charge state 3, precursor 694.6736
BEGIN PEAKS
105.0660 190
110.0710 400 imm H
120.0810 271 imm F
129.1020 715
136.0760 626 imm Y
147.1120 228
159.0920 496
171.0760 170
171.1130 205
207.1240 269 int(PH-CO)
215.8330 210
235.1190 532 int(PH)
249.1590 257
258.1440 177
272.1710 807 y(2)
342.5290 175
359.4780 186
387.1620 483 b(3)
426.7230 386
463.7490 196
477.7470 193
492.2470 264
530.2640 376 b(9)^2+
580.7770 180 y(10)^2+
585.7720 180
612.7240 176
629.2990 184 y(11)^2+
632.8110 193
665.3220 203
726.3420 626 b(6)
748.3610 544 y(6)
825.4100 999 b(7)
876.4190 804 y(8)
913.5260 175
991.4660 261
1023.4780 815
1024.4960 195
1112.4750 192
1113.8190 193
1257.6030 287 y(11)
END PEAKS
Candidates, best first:
  RDDPLEVPHFGAPYSEPR 90%
Elemental formula: C93H136N26O29 | Calculated monoisotopic mass: 2080.9967 Da | Mass error: +1.1 ppm | Share of listed intensity explained: 53% | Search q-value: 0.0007 | Measured neutral mass: 2080.999 Da | Order not shown by the fragments: R1-D3, P4-E6, G11-A12, P13-E16, P17-R18

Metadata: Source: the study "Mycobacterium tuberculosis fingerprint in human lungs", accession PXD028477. The study's record names Homo sapiens and Mycobacterium tuberculosis H37Rv. The sample: material: exhaled breath condensate; extract: total protein, trypsin digest. The peptides result from digestion with trypsin. The data come from Q Exactive HF-X.